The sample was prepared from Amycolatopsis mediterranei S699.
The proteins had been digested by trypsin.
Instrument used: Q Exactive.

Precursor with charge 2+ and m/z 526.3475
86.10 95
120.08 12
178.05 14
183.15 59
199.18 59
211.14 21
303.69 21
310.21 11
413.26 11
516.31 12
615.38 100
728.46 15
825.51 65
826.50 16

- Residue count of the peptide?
  Number of residues: 9.

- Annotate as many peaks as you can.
  86.10 -> imm L/I; 183.15 -> internal IP-CO; 199.18 -> a2+; 211.14 -> internal IP; 310.21 -> internal PIV; 413.26 -> y7++; 516.31 -> y4+; 615.38 -> y5+; 728.46 -> y6+; 825.51 -> y7+

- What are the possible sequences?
  LIPIVVLER, firm

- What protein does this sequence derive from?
  Nitroreductase family deazaflavin-dependent oxidoreductase (RAM_42925, A0A9R0P642), residues 132 to 140.

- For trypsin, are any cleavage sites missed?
  No missed cleavages.